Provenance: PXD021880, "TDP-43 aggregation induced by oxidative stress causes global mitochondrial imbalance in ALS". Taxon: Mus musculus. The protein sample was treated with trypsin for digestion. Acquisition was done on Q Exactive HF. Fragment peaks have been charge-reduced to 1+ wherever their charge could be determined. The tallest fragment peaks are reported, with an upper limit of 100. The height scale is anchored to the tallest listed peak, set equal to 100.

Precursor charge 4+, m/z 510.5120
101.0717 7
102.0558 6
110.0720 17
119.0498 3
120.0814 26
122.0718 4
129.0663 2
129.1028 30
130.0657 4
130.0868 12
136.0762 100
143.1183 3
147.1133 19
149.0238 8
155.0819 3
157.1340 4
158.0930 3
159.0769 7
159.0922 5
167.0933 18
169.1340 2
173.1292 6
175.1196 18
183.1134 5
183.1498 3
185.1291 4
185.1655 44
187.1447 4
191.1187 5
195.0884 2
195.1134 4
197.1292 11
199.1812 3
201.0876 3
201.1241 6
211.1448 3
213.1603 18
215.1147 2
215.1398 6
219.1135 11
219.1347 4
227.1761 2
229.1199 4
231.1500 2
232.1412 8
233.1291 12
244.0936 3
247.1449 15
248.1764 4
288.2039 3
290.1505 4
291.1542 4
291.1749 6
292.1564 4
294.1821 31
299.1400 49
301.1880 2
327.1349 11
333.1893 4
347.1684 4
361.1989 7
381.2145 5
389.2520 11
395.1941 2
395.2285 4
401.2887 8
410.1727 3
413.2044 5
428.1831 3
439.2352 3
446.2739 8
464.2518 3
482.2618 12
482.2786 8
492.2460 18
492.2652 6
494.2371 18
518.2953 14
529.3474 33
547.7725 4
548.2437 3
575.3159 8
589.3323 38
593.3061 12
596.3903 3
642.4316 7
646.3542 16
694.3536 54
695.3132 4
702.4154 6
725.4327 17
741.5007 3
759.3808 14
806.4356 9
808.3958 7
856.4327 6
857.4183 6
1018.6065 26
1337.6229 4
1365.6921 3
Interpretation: HGDNLRDTK[Carbamidomethyl]NEIAELTR
Estimated confidence: very weak, 10%
Other candidates: HGD[Carbamidomethyl]NLRDTKNEIAELTR (very weak, 10%); HGDNLRD[Carbamidomethyl]TKNEIAELTR (very weak, 10%)
Peaks accounted for, assuming the first: y1 = 175.1196, y3 = 389.2520, y4 = 518.2953, y5 = 589.3323, y6 = 702.4154, b2 = 195.0884, b9 2+ = 547.7725, b11 = 1337.6229, y1-NH3 = 158.0930, y8-H2O 2+ = 464.2518, a2 = 167.0933, E immonium = 102.0558, H immonium = 110.0720